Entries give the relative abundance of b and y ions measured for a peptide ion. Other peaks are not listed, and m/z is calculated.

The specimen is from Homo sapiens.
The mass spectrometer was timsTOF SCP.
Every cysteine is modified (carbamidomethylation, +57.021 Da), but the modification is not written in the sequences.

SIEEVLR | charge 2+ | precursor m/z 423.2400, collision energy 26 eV
330.166 34 b3
387.271 48 y3
516.314 30 y4
558.277 34 b5
645.357 100 y5
758.441 22 y6

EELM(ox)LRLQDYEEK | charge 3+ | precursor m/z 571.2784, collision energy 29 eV
259.092 61 b2
276.155 55 y2
372.177 6 b3
405.198 39 y3
406.177 32 y6²⁺
462.719 43 y7²⁺
540.770 100 y8²⁺
568.261 41 y4
597.312 89 y9²⁺
632.296 9 b5
654.319 35 b10²⁺
670.829 94 y10²⁺
683.288 26 y5
718.840 45 b11²⁺
727.371 26 y11²⁺
791.893 43 y12²⁺
811.347 30 y6
901.481 30 b7
924.431 10 y7

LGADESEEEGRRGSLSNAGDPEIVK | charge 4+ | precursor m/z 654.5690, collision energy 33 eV
242.150 46 b3
246.181 36 y2
357.177 34 b4
359.265 37 y3
486.219 70 b5
488.308 32 y4
585.361 100 y5
700.388 47 y6
757.409 46 y7
894.411 32 b17²⁺
942.489 31 y9
1015.954 55 b20²⁺
1129.002 49 b22²⁺

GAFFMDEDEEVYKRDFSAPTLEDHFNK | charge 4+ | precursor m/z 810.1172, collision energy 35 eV
423.203 100 b4
545.283 30 y4
550.772 78 y9²⁺
669.270 56 b6
789.353 75 y6
916.893 81 b15²⁺
1100.537 81 y9

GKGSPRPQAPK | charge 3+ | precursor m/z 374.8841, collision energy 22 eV
244.166 64 y2
315.203 49 y3
397.238 96 y7²⁺
440.754 92 y8²⁺
469.264 100 y9²⁺
488.770 46 b10²⁺
533.312 84 y10²⁺
793.468 52 y7

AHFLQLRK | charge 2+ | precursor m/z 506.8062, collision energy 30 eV
209.103 60 b2
356.172 62 b3
416.298 40 y3
544.357 100 y4
657.441 48 y5
804.509 61 y6
941.568 41 y7